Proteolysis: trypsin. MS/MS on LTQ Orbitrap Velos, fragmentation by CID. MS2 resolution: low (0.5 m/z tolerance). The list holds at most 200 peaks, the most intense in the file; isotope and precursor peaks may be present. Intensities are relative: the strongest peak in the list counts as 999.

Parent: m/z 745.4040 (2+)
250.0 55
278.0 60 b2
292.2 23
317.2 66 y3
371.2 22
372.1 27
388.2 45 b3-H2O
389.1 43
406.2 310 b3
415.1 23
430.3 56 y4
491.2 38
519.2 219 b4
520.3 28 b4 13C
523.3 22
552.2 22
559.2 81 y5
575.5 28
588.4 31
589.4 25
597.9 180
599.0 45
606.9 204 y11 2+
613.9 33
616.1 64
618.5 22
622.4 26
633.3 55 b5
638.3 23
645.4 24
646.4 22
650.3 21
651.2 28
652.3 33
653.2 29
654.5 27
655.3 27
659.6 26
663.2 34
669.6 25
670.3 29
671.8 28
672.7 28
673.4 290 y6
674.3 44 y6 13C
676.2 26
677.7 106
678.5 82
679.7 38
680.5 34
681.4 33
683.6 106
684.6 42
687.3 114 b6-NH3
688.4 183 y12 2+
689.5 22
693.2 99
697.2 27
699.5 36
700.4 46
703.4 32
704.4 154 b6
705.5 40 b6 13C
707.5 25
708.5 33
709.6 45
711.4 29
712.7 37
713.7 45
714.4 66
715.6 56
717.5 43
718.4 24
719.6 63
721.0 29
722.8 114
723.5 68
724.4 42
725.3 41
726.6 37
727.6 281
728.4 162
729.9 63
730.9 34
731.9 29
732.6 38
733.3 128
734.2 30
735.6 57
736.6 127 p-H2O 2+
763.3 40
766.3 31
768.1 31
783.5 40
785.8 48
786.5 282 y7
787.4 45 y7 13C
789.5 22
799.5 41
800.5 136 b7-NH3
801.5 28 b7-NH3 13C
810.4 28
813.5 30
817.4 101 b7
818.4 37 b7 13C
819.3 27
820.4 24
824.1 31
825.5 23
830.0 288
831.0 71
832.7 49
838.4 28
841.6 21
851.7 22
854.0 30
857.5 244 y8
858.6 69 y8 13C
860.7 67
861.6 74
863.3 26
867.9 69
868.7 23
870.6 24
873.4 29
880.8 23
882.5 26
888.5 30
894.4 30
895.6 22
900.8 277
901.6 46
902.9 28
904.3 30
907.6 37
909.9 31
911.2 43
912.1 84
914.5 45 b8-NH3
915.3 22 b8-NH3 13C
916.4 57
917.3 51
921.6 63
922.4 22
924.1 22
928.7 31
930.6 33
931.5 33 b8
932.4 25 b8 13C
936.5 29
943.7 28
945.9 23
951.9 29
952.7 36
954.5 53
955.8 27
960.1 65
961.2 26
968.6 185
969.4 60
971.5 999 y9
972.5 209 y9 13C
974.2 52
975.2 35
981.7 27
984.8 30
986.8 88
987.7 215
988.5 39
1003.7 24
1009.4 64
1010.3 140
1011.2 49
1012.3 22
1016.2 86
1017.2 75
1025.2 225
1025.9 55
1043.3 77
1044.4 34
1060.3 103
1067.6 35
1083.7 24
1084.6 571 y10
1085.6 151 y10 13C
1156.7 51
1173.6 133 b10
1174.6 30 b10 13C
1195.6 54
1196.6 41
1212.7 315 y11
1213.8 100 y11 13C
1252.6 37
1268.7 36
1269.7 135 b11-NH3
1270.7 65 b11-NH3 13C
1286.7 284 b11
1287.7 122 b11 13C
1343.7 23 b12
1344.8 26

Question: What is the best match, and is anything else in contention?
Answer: NYQINAINELLGK, very strong

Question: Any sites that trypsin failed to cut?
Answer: Missed cleavages: none.

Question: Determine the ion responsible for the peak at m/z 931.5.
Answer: The signal at m/z 931.5 corresponds to b8, namely the first 8 residues (NYQINAIN), charge 1+.

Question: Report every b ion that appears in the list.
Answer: b2, b3, b4, b5, b6, b7, b8, b10, b11 and b12.